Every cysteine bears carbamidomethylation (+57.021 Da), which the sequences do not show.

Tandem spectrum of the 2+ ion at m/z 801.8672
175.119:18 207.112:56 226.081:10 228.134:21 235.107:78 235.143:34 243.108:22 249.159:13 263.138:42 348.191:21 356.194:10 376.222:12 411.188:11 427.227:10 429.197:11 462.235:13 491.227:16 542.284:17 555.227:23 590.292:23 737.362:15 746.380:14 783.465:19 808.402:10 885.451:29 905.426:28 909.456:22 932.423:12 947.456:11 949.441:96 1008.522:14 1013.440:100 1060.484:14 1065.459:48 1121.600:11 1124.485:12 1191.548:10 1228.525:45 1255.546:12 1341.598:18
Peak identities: 207.112 = a2; 228.134 = internal-LN; 235.107 = b2; 243.108 = internal-NQ; 348.191 = b3; 356.194 = internal-LNQ; 462.235 = b4; 491.227 = y4-CH4SO; 555.227 = y4; 590.292 = b5; 737.362 = y6-CH4SO; 949.441 = b8; 1013.440 = y8; 1191.548 = y10-CH4SO; 1255.546 = y10
Candidates:
* AYLNQPDFVNM[+15.9949]M[+15.9949]K (99%)
Calculated monoisotopic mass: 1601.7218 Da; Mass error: -1.2 ppm; Cleavages seen: 6 of 12; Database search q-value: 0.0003; Measured neutral mass: 1601.720 Da

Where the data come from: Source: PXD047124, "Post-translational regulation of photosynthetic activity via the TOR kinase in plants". This sample is of Nicotiana benthamiana origin. Experimental condition: material: leaf; treatment: biotin labelling; time: 2 h; extract: streptavidin enrichment of biotinylated proteins. The digest was prepared with trypsin. MS2 spectra: HCD, acquired on Q Exactive.